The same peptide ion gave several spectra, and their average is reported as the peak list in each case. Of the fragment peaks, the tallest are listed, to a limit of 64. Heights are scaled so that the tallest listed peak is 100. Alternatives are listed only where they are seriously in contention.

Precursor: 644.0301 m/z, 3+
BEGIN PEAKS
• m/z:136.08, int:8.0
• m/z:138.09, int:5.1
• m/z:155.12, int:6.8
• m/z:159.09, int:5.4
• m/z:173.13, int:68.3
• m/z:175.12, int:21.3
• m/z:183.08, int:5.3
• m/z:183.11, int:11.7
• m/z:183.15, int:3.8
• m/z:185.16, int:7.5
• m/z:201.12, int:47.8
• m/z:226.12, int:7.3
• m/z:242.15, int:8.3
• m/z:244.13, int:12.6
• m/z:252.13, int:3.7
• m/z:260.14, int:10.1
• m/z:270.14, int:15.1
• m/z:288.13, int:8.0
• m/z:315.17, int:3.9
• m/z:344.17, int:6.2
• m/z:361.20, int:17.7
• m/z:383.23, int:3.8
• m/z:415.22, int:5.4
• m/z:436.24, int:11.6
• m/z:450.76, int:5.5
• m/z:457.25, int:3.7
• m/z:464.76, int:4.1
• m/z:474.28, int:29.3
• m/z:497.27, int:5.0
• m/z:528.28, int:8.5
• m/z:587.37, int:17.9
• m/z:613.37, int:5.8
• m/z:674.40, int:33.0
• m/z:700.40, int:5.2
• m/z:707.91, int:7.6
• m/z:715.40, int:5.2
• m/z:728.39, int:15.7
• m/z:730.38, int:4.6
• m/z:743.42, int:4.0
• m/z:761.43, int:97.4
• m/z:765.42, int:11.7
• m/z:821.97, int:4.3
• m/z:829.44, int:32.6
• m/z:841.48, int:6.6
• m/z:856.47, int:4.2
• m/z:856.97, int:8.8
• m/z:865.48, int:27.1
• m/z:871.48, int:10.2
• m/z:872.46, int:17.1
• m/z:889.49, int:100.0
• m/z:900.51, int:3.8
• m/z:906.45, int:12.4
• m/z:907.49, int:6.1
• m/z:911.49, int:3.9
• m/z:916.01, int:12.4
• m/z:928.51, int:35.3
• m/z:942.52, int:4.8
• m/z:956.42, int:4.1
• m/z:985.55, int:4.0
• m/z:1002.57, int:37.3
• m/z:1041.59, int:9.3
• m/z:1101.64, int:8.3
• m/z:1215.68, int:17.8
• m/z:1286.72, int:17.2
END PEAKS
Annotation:
mz,ion
175.12,y1 +R
361.20,y2 +W
474.28,y3 +L
587.37,y4 +I
674.40,y5 +S
761.43,y6 +S
889.49,y7 +Q
1002.57,y8 +L
1101.64,y9 +V
1215.68,y10 +N
1286.72,y11 +A
707.91,y12++ +K
765.42,y13++ +D
821.97,y14++ +I
865.48,y15++ +S
916.01,y16++ +T
201.12,b2 +VT
715.40,b7
829.44,b8 +N
415.22,b8++
928.51,b9 +V
464.76,b9++
1041.59,b10 +L
344.17,y2-NH3
457.25,y3-NH3
743.42,y6-H2O
871.48,y7-H2O
872.46,y7-NH3
436.24,y7-H2O++
985.55,y8-NH3
856.47,y15-H2O++
856.97,y15-NH3++
907.49,y16-NH3++
183.11,b2-H2O
270.14,b3-H2O
383.23,b4-H2O
911.49,b9-NH3
173.13,a2
900.51,a9
242.15,int(LQ)
244.13,int(DK)
315.17,int(DKA)
159.09,Imm-W
Likeliest peptide: VTSIDKANVLQSSILWR [99%]
Elemental formula: C86H144N24O26; Matched intensity: 85%; Cleavages seen: 16 of 16; From protein: 3-isopropylmalate dehydrogenase (leuB, P30125); Taxon: Escherichia coli

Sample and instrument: Taxon: Escherichia coli. Method used for fragmentation: HCD.